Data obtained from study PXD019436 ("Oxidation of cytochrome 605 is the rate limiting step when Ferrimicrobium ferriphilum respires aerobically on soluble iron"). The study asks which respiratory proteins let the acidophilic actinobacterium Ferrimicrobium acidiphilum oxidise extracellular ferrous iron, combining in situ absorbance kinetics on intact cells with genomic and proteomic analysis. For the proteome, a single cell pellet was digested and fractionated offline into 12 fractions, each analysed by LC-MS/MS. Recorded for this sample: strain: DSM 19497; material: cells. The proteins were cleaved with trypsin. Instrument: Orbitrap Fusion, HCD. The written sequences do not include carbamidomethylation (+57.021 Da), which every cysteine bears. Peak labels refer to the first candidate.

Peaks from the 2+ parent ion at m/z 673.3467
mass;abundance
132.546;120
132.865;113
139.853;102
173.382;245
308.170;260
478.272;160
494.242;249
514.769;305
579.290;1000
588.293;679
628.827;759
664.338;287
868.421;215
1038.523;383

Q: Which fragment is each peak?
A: 308.170 b3, 478.272 b5, 514.769 b11 2+, 579.290 b12 2+, 588.293 y12 2+, 628.827 b13 2+, 664.338 b7, 868.421 y9, 1038.523 y11

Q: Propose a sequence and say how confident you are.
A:
- VAHGIADAHGVEVA (near certain, 99%)

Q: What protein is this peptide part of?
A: Putative hydrolase YxeP (yxeP, A0A0D8FXT0), residues 281 to 294.

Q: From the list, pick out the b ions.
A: b3, b5, b7, b11, b12 and b13.

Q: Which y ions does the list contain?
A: y9, y11 and y12.

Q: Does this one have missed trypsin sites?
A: It has none.